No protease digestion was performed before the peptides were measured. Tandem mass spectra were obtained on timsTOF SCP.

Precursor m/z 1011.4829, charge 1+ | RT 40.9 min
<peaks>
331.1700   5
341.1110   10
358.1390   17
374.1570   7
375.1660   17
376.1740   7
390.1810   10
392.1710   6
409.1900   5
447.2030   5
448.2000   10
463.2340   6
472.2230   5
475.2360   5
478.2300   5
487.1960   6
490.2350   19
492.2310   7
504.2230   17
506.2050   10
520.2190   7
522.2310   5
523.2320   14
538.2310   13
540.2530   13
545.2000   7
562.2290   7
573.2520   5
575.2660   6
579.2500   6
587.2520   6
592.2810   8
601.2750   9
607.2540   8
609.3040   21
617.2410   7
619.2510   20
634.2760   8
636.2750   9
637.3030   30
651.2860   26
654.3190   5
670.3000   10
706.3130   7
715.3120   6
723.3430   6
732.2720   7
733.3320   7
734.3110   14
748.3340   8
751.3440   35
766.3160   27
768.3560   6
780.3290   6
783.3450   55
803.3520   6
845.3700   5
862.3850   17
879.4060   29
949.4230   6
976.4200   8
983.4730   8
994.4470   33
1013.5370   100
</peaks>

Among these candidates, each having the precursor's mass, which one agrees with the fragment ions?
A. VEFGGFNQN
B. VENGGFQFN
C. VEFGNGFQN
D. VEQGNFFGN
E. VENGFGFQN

The answer is VEFGGFNQN, option A. The b and y ion matches total 9 for A, 2 for B, 6 for C, 2 for D and 3 for E.

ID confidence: highly likely, 90%
What each peak is: 783.3450: y7, 751.3440: b7, 994.4470: precursor-NH3, 637.3030: b6, 879.4060: b8, 766.3160: y7-NH3, 609.3040: a6, 619.2510: y6-NH3, 490.2350: b5, 504.2230: y4-H2O, 862.3850: b8-NH3, 375.1660: y3, 734.3110: b7-NH3, 390.1810: internal-FNQ, 636.2750: y6, 562.2290: y5-NH3, 376.1740: y3 isotope, 733.3320: b7-H2O, 579.2500: y5, 723.3430: a7, 409.1900: internal-FGGF, 447.2030: internal-GFNQ, 472.2230: b5-H2O, 522.2310: y4